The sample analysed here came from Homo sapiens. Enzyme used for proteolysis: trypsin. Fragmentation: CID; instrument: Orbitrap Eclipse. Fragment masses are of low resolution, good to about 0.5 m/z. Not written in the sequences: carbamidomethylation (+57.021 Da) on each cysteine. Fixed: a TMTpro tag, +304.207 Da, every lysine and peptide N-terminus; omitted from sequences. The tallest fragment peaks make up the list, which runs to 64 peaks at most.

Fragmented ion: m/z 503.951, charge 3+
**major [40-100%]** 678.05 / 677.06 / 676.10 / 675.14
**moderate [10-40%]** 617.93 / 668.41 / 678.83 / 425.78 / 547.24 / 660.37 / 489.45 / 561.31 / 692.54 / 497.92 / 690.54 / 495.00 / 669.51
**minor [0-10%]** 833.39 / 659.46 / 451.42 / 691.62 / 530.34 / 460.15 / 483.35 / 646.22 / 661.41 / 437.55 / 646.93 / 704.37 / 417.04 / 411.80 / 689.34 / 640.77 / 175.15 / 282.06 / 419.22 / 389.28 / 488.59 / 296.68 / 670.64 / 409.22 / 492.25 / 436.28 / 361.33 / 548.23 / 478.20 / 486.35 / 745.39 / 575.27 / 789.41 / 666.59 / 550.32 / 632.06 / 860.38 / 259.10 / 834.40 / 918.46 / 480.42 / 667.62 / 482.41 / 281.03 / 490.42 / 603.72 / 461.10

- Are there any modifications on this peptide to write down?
  None to report.

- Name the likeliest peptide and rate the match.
  MREELSALTR
Conf.: very high
Next best: n/a

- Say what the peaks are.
  y1+ = 175.15 | y3+ = 389.28 | y5+ = 547.24 | y6+ = 660.37 | y7+ = 789.41 | y8+ = 918.46 | b1+ = 436.28 | b4++ = 425.78 | b7++ = 561.31 | b8++ = 617.93 | b9++ = 668.41 | y2-NH3+ = 259.10 | b2-NH3+ = 575.27 | b3-NH3+ = 704.37 | b4-NH3+ = 833.39 | b9-H2O++ = 659.46 | precursor-H2O+++ = 497.92 | y5+ 13C = 548.23 | y6+ 13C = 661.41 | b4-NH3+ 13C = 834.40

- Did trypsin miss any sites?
  1 (after R2).

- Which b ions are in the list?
  b1, b4, b7, b8 and b9.